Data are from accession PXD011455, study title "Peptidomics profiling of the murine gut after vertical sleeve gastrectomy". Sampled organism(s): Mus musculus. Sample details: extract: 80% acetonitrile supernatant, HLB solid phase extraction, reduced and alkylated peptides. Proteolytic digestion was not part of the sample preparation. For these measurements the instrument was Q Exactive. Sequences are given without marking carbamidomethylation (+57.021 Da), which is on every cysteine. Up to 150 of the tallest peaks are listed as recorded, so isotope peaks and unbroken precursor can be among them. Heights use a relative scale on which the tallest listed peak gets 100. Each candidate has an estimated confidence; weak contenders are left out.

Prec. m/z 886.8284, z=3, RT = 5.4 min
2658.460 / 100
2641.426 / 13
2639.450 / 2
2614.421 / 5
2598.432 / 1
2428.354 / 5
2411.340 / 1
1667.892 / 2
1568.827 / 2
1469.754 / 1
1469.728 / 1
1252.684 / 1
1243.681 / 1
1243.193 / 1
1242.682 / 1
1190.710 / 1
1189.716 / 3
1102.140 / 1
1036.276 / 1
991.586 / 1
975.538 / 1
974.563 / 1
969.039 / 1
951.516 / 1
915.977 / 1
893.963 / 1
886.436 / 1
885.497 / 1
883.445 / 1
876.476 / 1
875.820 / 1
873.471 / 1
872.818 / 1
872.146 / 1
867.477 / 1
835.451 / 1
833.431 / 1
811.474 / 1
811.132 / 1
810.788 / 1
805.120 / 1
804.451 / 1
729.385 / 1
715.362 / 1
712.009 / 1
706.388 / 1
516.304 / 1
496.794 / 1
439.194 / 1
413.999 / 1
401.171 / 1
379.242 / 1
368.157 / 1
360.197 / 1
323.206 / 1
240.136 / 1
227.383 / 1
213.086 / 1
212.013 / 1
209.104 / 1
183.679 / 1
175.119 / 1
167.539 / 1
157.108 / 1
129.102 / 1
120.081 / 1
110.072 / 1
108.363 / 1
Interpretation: TEHAKRKTVTAMDVVYALKRQGR
How sure: about even, 60%
Other possibilities: none found
Neutral mass: 2657.463 Da
Annotation: 110.072 is imm H, 157.108 is y1-H2O, 175.119 is y1, 213.086 is b2-H2O, 360.197 is y3, 368.157 is b3, 379.242 is y6++, 439.194 is b4, 516.304 is y4, 915.977 is b16++, 974.563 is y8-NH3, 991.586 is y8, 1189.716 is y10, 1190.710 is y10 isotope, 1242.682 is b22++, 1243.193 is b22++ isotope, 1469.754 is b13, 1568.827 is b14, 1667.892 is b15, 2411.340 is y21-NH3, 2428.354 is y21, 2658.460 is precursor